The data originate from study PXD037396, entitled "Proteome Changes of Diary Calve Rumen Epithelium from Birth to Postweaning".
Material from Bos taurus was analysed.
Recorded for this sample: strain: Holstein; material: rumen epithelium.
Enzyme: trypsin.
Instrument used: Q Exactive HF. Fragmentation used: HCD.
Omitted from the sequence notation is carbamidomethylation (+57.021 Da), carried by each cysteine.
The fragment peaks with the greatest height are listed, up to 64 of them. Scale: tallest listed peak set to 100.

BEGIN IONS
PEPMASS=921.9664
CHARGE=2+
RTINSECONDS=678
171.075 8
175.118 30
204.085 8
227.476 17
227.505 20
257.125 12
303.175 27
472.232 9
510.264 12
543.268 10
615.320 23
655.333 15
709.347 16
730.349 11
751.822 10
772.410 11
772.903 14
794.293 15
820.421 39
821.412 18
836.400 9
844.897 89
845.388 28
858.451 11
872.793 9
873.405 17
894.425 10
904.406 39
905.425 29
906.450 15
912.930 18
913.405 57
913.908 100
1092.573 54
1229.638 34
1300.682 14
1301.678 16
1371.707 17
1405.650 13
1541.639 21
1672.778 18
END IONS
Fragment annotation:
ion	m/z
y1	175.118
b5	472.232
y4	510.264
b6	543.268
y11^2	615.320
y15^2	772.410
y7	820.421
y10	1092.573
y11	1229.638
y12	1300.682
y12 13C	1301.678
y13	1371.707
Peptide call: AVETAAAHGSKPNVYATR
Estimated probability: 90%
Mods: none | Molecular formula: C79H127N25O26 | Theoretical neutral mass: 1841.9384 Da | Precursor error: -10.9 ppm | Cleavages seen: 8 of 17 | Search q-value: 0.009 | Species: Bos taurus | Measured neutral mass: 1841.918 Da